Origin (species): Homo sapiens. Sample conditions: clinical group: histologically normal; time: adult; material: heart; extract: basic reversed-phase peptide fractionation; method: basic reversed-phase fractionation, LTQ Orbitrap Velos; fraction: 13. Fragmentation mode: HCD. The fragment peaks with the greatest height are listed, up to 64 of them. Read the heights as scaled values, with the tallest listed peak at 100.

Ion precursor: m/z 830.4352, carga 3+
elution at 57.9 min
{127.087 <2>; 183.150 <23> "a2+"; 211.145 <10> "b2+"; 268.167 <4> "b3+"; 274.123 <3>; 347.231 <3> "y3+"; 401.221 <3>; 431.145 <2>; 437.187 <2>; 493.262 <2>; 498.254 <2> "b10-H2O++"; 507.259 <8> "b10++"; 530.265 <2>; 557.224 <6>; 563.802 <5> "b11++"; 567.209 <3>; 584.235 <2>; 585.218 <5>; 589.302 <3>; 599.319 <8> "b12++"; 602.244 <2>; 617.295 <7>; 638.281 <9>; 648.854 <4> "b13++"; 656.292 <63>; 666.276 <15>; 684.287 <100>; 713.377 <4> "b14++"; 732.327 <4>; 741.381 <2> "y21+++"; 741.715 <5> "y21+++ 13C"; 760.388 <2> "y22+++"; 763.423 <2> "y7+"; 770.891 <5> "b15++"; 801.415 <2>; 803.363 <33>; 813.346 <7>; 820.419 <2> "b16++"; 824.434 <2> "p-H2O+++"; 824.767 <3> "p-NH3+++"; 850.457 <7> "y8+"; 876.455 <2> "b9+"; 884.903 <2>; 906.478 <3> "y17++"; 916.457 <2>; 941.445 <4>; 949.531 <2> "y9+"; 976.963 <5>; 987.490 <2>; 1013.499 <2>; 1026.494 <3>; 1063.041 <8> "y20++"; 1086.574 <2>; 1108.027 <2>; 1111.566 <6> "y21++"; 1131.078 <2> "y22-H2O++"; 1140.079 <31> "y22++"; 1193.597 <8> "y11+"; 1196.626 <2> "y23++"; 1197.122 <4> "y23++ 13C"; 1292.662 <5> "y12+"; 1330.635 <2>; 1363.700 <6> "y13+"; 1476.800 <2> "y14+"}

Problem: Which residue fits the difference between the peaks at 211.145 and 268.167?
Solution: gap=57.022; residue=glycine (G); residue mass=57.021

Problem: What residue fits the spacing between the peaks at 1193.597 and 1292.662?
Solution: Observed 99.065, residue mass 99.068, matched to valine (V).

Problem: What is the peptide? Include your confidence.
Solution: PIGPPSEPTHLAVEDVSDTTVSLK
Confidence: 0.99